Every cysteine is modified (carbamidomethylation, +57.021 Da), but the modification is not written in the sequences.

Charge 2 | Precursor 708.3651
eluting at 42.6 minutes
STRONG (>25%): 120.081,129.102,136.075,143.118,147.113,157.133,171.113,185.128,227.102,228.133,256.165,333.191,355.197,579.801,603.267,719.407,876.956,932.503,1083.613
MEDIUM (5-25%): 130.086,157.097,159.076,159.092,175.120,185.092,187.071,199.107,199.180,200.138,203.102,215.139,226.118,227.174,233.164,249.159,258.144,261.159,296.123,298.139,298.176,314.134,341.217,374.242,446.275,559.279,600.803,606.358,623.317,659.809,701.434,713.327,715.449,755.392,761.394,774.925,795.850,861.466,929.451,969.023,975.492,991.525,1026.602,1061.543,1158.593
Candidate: VASPEACAAILWK
Conf.: 0.90
Runners-up: nothing close
Mods: only the fixed ones; Theoretical neutral mass: 1414.7279 Da; Precursor mass error: -8.6 ppm; Explained intensity: 38%; Cleavages seen: 9 of 12; Residues the ladder does not order: V1-A2, A8-I10
Fragment matches: y1-H2O = 129.102, y1-NH3 = 130.086, a2 = 143.118, y1 = 147.113, W immonium = 159.092, b2 = 171.113, internal AAI = 256.165, b3 = 258.144, internal SPE-H2O = 296.123, internal PEA = 298.139, internal SPE = 314.134, y2 = 333.191, b4 = 355.197, y3 = 446.275, y10²⁺ = 579.801, y11²⁺ = 623.317, y6 = 701.434, y7 = 861.466, y8 = 932.503, y9 = 1061.543, y10 = 1158.593

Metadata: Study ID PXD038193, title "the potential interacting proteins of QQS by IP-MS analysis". The sample was obtained from Arabidopsis thaliana. Conditions of this sample: material: anthers; time: flower stage 12-15; genotype: QQS overexpression (35S:QQS-GFP); extract: anti-GFP immunoprecipitation. The enzyme used for digestion was trypsin. The peptide ions were fragmented by HCD; the mass spectrometer was LTQ.